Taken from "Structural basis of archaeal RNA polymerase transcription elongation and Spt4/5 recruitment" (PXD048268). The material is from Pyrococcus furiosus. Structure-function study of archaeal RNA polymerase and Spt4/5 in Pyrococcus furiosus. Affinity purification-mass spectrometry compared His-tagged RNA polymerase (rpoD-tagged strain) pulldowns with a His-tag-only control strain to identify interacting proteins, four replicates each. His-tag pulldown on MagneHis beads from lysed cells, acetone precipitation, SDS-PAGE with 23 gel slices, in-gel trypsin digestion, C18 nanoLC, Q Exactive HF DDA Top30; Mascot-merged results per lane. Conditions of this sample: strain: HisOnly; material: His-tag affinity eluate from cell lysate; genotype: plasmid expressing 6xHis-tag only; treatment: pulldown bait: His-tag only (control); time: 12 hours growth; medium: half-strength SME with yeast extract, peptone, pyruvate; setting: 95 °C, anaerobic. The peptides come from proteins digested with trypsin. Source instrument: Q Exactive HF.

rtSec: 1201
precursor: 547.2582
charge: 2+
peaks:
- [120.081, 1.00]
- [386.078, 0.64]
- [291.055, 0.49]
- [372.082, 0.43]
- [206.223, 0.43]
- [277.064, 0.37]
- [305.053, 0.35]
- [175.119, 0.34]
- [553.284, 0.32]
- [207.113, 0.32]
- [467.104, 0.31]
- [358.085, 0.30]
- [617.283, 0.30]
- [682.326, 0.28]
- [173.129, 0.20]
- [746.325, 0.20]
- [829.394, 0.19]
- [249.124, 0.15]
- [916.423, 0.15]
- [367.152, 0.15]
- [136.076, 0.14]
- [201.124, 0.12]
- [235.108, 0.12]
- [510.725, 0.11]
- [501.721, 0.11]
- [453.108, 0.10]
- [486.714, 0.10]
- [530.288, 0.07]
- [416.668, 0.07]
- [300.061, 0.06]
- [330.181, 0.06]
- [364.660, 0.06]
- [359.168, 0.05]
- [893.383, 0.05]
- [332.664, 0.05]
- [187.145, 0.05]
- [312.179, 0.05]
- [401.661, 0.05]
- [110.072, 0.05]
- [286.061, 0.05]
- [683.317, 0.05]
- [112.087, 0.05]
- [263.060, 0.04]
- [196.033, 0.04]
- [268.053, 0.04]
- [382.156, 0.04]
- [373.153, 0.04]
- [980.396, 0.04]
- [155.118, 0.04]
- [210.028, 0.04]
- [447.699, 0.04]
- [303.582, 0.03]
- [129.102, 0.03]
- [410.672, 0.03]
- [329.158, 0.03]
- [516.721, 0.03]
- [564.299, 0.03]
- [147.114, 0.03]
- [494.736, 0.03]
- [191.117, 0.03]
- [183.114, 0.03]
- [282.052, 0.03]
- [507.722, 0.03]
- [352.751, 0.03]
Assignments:
120.081 immonium F
175.119 y(1)
553.284 y(5)-CH4SO
617.283 y(5)
682.326 y(6)-CH4SO
173.129 a(2)
746.325 y(6)
829.394 y(7)-CH4SO
916.423 y(8)-CH4SO
201.124 b(2)
330.181 b(3)-H2O
364.660 y(6)-H2O(2+)
312.179 y(2)
110.072 immonium H
112.087 immonium R-NH3
183.114 b(2)-H2O
Call: LSFESAM[Oxidation]HR (confidence 0.99)
PTMs: oxidation on M7
Monoisotopic mass: 1092.5022 Da
Precursor error: -0.3 ppm
Intensity explained: 37%
Backbone bonds with an ion: 5 of 8
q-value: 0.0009